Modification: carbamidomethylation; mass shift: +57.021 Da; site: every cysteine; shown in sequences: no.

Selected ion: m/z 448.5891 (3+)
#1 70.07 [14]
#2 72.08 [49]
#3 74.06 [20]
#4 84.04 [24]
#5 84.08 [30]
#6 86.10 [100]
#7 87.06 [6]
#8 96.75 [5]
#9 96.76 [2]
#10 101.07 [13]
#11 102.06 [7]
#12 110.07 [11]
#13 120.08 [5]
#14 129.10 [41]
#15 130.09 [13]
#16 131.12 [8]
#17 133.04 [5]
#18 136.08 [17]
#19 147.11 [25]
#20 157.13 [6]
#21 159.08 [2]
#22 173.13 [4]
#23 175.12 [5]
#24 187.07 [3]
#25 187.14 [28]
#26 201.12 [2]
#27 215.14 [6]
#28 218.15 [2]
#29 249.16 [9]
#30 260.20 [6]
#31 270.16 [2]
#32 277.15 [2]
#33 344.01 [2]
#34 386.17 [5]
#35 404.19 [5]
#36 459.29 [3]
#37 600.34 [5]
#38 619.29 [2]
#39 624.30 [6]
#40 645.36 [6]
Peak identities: 147.11 y1 | 74.06 y1 2+ | 260.20 y2 | 459.29 y4 | 645.36 y6 | 215.14 b2 | 600.34 b5 | 129.10 y1-H2O | 130.09 y1-NH3 | 187.14 a2 | 159.08 internal-GE-CO | 187.07 internal-GE | 386.17 internal-GEQA | 72.08 immonium V | 84.04 immonium E-H2O | 84.08 immonium K-NH3 | 86.10 immonium L/I | 101.07 immonium Q | 102.06 immonium E
Top candidate: TLKEQVGEQAIK - 0.99
Modified residues: none
Monoisotopic mass: 1342.7456 Da
Precursor error: -0.1 ppm
Intensity explained: 76%
Bonds covered: 6 of 11
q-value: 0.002
From protein: Sarcosine dehydrogenase, mitochondrial (TRIADDRAFT_53512, B3RPF1)
Protein positions: 115-126

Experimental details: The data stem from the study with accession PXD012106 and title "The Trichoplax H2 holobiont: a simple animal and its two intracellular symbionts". The sample comes from Trichoplax sp. H2. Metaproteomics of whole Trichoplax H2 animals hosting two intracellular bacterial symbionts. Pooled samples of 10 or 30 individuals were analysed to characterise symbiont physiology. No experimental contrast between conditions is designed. Sample conditions: material: whole animals. The protease here was trypsin. Instrument: Q Exactive, HCD.